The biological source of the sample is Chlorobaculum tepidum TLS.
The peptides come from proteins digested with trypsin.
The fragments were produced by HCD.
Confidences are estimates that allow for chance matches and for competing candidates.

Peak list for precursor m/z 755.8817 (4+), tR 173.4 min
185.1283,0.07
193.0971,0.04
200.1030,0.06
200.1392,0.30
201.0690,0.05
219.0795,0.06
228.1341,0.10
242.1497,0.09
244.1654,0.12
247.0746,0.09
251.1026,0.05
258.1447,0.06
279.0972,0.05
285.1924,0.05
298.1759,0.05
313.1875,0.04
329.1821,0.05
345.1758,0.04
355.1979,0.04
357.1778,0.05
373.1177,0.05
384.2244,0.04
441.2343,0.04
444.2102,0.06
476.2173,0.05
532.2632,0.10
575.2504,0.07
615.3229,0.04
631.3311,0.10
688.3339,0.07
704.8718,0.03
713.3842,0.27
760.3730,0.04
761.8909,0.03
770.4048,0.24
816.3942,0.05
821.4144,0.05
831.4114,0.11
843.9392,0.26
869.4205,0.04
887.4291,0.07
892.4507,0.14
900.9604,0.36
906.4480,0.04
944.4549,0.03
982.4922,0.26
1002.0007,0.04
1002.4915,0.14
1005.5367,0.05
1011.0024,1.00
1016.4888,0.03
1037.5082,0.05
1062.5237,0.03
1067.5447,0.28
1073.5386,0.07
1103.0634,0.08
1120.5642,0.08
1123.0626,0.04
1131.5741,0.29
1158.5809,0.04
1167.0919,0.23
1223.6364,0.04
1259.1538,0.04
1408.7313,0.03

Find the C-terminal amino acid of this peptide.
Residue: arginine (R).

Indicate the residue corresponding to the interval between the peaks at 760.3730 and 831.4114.
The two peaks differ by 71.0384; this matches alanine (A), residue mass 71.0371.

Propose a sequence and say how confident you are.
{"MDSGIALAGALGYNFNPVRLEAEVGYHR": "confident, 99%"}

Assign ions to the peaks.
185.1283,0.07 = int(IA)
193.0971,0.04 = none
200.1030,0.06 = int(AGA)
200.1392,0.30 = none
201.0690,0.05 = none
219.0795,0.06 = a(2)
228.1341,0.10 = none
242.1497,0.09 = int(GIA)
244.1654,0.12 = none
247.0746,0.09 = b(2)
251.1026,0.05 = none
258.1447,0.06 = int(SGI)
279.0972,0.05 = none
285.1924,0.05 = none
298.1759,0.05 = none
313.1875,0.04 = int(ALAG)
329.1821,0.05 = int(SGIA)
345.1758,0.04 = none
355.1979,0.04 = none
357.1778,0.05 = int(AEVG)
373.1177,0.05 = b(4)-H2O
384.2244,0.04 = none
441.2343,0.04 = none
444.2102,0.06 = none
476.2173,0.05 = none
532.2632,0.10 = y(4)
575.2504,0.07 = b(6)
615.3229,0.04 = y(10) 2+
631.3311,0.10 = y(5)
688.3339,0.07 = b(7)
704.8718,0.03 = y(12)-NH3 2+
713.3842,0.27 = y(12) 2+
760.3730,0.04 = y(6)
761.8909,0.03 = y(13)-NH3 2+
770.4048,0.24 = y(13) 2+
816.3942,0.05 = b(9)
821.4144,0.05 = none
831.4114,0.11 = y(7)
843.9392,0.26 = y(14) 2+
869.4205,0.04 = b(10)-H2O
887.4291,0.07 = b(10)
892.4507,0.14 = y(15)-NH3 2+
900.9604,0.36 = y(15) 2+
906.4480,0.04 = none
944.4549,0.03 = none
982.4922,0.26 = y(16) 2+
1002.0007,0.04 = y(17)-H2O 2+
1002.4915,0.14 = y(17)-NH3 2+
1005.5367,0.05 = none
1011.0024,1.00 = y(17) 2+
1016.4888,0.03 = none
1037.5082,0.05 = none
1062.5237,0.03 = none
1067.5447,0.28 = y(18) 2+
1073.5386,0.07 = y(9)
1103.0634,0.08 = y(19) 2+
1120.5642,0.08 = none
1123.0626,0.04 = y(20)-NH3 2+
1131.5741,0.29 = y(20) 2+
1158.5809,0.04 = y(21)-NH3 2+
1167.0919,0.23 = y(21) 2+
1223.6364,0.04 = y(22) 2+
1259.1538,0.04 = y(23) 2+
1408.7313,0.03 = y(12)-NH3

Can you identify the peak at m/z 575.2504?
Peak at m/z 575.2504, assigned b(6): the first 6 residues (MDSGIA), charge 1+.

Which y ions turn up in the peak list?
y4, y5, y6, y7, y9, y10, y12, y13, y14, y15, y16, y17, y18, y19, y20, y21, y22 and y23.

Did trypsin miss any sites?
1 skipped, after R19.

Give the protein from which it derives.
Hemagglutinin-related protein (CT0068, Q8KGA0), residues 71 to 98.